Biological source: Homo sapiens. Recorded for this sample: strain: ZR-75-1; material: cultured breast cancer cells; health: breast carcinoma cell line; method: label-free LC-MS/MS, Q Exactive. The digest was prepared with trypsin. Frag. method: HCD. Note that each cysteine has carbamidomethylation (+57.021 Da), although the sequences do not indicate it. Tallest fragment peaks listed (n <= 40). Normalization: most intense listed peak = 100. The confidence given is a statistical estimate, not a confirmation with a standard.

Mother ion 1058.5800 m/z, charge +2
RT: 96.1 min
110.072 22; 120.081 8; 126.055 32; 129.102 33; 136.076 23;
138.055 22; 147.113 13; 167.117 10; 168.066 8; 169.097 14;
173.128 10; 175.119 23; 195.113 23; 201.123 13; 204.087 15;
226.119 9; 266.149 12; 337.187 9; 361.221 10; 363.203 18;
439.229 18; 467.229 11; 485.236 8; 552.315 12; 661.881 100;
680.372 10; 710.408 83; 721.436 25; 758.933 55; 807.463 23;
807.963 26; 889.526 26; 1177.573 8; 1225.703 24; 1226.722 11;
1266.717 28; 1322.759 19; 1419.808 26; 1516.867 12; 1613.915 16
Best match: SLNSTPPPPPAPAPAPPPALAR
Conf.: highly likely
Modifications: none
Elemental formula: C97H154N26O27
Error: -1.1 ppm
Backbone bonds with an ion: 9 of 21
Precursor neutral mass: 2115.145 Da
Matched peaks:
ion	m/z
y1	175.119
y7	721.436
y9	889.526
y13	1225.703
y14	1322.759
y14^2+	661.881
y15	1419.808
y15^2+	710.408
y16	1516.867
y16^2+	758.933
y17	1613.915
y17^2+	807.463
b2	201.123
b5-H2O	485.236
a2	173.128
int(PP-CO)	167.117
int(PA)	169.097
int(PP)	195.113
int(PPA)	266.149
int(PAPA)	337.187
int(PPPA)	363.203
y17^2+ 13C	807.963